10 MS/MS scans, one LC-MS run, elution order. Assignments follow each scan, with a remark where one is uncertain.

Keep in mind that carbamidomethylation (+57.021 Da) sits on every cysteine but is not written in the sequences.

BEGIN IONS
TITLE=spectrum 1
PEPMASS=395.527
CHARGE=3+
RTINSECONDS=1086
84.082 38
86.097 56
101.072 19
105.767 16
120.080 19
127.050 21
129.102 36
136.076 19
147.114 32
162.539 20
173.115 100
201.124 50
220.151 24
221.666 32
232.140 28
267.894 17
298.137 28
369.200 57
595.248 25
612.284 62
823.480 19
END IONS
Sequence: DGSLTVQDHGR (prob. 0.90)
Explained peaks: 232.14 is y2; 369.20 is y3; 612.28 is y5; 595.25 is y5-17; 298.14 is y5-17^2; 86.10 is Imm-L/I; 101.07 is Imm-Q

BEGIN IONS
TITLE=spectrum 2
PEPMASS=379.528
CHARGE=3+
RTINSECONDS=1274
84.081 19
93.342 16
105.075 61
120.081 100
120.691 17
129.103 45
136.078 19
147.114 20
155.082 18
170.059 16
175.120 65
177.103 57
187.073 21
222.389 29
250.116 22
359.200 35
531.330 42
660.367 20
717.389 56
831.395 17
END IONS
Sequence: SQGFGEEVKR (prob. 0.90)
Explained peaks: 175.12 is y1; 531.33 is y4; 660.37 is y5; 717.39 is y6; 359.20 is y6^2; 187.07 is internal GE; 84.08 is Imm-K-17; 120.08 is Imm-F

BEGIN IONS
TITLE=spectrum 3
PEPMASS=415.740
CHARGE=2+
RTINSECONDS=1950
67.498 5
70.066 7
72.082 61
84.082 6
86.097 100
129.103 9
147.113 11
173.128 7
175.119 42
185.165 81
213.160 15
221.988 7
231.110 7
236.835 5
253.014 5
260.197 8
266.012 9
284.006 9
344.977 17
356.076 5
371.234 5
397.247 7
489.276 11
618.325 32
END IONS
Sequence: VIENTVR (prob. 0.80)
Explained peaks: 175.12 is y1; 489.28 is y4; 618.33 is y5; 213.16 is b2; 185.17 is a2; 72.08 is Imm-V; 86.10 is Imm-L/I

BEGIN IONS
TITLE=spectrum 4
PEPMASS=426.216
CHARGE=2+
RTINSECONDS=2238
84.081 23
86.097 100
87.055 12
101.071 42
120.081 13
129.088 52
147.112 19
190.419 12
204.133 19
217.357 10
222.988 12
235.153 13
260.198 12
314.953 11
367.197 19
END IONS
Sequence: GALNEYGK (prob. 0.65) or GAINEYGK (prob. 0.25)
Explained peaks for the first candidate: 147.11 is y1; 204.13 is y2; 367.20 is y3; 101.07 is a2; 84.08 is Imm-K-17; 86.10 is Imm-L/I; 87.06 is Imm-N

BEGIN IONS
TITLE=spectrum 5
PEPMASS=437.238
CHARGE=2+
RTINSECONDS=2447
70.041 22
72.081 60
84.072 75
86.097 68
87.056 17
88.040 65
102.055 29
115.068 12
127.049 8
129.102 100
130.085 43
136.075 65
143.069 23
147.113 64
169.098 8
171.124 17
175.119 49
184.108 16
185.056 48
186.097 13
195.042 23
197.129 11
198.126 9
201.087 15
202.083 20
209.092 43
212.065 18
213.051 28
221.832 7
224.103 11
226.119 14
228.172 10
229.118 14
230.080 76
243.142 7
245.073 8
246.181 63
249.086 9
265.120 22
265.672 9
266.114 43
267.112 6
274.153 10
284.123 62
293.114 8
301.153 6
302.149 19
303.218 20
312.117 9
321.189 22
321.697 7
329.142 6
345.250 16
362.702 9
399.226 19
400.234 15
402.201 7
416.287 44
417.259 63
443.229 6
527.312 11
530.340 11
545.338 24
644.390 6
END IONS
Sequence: DNVEAVVK (prob. 0.99)
Explained peaks: 147.11 is y1; 246.18 is y2; 345.25 is y3; 416.29 is y4; 545.34 is y5; 644.39 is y6; 230.08 is b2; 329.14 is b3; 129.10 is y1-18; 130.09 is y1-17; 228.17 is y2-18; 527.31 is y5-18; 212.07 is b2-18; 213.05 is b2-17; 312.12 is b3-17; 88.04 is a1; 202.08 is a2; 301.15 is a3; 399.23 is internal VEAV; 72.08 is Imm-V; 87.06 is Imm-N; 102.06 is Imm-E

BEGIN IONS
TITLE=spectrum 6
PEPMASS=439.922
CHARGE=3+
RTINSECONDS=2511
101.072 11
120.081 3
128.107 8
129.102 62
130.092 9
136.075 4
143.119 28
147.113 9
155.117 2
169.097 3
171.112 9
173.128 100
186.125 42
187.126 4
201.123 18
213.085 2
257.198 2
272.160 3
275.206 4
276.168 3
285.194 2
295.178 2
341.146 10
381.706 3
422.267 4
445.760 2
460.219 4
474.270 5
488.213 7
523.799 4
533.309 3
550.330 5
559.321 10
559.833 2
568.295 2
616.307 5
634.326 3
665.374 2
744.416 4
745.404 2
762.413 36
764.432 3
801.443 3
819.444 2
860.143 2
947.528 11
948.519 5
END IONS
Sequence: TVAVGKPDQFKK (prob. 0.99)
Explained peaks: 147.11 is y1; 275.21 is y2; 550.33 is y4; 665.37 is y5; 762.41 is y6; 381.71 is y6^2; 445.76 is y7^2; 947.53 is y8; 474.27 is y8^2; 523.80 is y9^2; 559.32 is y10^2; 201.12 is b2; 272.16 is b3; 129.10 is y1-18; 257.20 is y2-18; 533.31 is y4-17; 744.42 is y6-18; 173.13 is a2; 143.12 is internal VA-28; 171.11 is internal VA; 186.13 is internal GK; 213.09 is internal PD; 276.17 is internal FK; 285.19 is internal VGK; 341.15 is internal PDQ; 488.21 is internal PDQF; 616.31 is internal PDQFK; 101.07 is Imm-Q; 120.08 is Imm-F; 187.13 is internal GK 13C

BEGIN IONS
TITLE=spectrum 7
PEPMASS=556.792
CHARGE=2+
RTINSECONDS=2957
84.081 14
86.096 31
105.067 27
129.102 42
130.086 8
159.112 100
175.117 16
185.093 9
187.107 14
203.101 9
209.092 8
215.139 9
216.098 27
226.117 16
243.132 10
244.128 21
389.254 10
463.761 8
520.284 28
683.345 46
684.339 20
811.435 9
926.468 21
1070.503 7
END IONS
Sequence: SVDKYMTIR (prob. 0.99)
Explained peaks: 175.12 is y1; 389.25 is y3; 520.28 is y4; 683.35 is y5; 811.44 is y6; 926.47 is y7; 187.11 is b2; 159.11 is a2; 215.14 is internal TI; 244.13 is internal DK; 84.08 is Imm-K-17; 86.10 is Imm-L/I

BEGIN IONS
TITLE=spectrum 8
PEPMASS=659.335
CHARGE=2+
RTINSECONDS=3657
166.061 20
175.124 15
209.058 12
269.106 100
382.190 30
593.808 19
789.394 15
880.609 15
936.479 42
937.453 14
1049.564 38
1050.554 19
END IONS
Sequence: MHIFDELKER (prob. 0.90)
Explained peaks: 789.39 is y6; 936.48 is y7; 1049.56 is y8; 593.81 is y9^2; 269.11 is b2; 382.19 is b3

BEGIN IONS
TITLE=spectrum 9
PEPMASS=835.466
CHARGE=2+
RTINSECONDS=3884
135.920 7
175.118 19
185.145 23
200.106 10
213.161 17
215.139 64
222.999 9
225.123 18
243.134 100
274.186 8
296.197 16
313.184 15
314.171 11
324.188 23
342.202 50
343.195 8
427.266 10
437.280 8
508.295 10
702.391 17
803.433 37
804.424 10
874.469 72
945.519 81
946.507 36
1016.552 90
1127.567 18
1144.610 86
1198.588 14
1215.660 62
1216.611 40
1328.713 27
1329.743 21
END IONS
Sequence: ELVLAQAAATNSNIVR (prob. 0.99)
Explained peaks: 175.12 is y1; 274.19 is y2; 702.39 is y6; 803.43 is y7; 874.47 is y8; 945.52 is y9; 1016.55 is y10; 1144.61 is y11; 1215.66 is y12; 1328.71 is y13; 243.13 is b2; 342.20 is b3; 1127.57 is y11-17; 225.12 is b2-18; 324.19 is b3-18; 437.28 is b4-18; 215.14 is a2; 213.16 is internal LV; 313.18 is internal LAQ

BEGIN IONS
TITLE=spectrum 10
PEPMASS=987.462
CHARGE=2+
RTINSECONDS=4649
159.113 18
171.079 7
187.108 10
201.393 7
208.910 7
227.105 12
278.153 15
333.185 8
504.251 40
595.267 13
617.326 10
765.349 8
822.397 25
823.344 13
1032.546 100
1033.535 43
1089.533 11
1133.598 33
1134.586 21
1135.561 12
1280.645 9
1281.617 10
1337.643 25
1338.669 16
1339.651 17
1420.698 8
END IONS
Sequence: SVDTSM[Oxidation]GFTPLGGIMMGTR (prob. 0.90)
Explained peaks: 333.19 is y3; 595.27 is y5; 822.40 is y8; 1032.55 is y10; 1133.60 is y11; 1280.65 is y12; 187.11 is b2; 823.34 is b8-18; 159.11 is a2

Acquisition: The study's record names Streptococcus pneumoniae TIGR4 and Streptococcus pneumoniae D39. Recorded for this sample: strain: D39; genotype: wild type; material: cell lysate; extract: size-exclusion fractions 4-5, >10 kDa, SDS-PAGE band. The protein sample was treated with trypsin for digestion. The instrument in this experiment was Q Exactive HF.